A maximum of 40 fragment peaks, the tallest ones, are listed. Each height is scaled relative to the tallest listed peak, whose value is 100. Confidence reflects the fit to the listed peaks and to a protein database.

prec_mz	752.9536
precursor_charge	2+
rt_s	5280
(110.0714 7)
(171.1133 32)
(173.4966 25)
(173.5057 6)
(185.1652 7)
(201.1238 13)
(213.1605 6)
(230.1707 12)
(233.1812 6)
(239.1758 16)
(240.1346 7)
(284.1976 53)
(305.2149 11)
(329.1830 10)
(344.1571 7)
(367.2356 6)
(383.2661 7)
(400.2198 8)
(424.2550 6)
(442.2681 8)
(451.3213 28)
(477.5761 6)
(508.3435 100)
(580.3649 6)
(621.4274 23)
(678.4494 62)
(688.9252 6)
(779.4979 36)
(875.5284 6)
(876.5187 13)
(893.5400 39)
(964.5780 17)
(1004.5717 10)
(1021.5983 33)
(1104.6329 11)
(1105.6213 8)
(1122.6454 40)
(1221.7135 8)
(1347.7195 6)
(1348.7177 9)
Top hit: VAIVTGANTGIGK[TMTpro] (very high)
Mods: a TMTpro tag on K13; Chemical formula: C60[13C]7H118N16[15N]2O20; Calculated monoisotopic mass: 1503.8945 Da; Bonds covered: 11 of 12; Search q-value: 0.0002; Protein match: Retinol dehydrogenase 11 (Rdh11, Q9QYF1); Species: Mus musculus; Order taken from the database: V1-A2
Identified fragments: 451.3213 = y1, 508.3435 = y2, 621.4274 = y3, 678.4494 = y4, 779.4979 = y5, 893.5400 = y6, 964.5780 = y7, 1021.5983 = y8, 1122.6454 = y9, 1221.7135 = y10, 171.1133 = b2, 284.1976 = b3, 383.2661 = b4, 875.5284 = y6-18, 876.5187 = y6-17, 1004.5717 = y8-17, 1104.6329 = y9-18, 1105.6213 = y9-17, 185.1652 = internal IV-28, 201.1238 = internal VT, 213.1605 = internal IV, 329.1830 = internal VTGA, 344.1571 = internal TGAN, 305.2149 = tag ion

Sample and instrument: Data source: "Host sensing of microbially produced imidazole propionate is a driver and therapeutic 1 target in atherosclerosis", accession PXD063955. Sample origin: Mus musculus. The protein sample was treated with trypsin for digestion. Note that the data were acquired on Orbitrap Fusion with HCD fragmentation.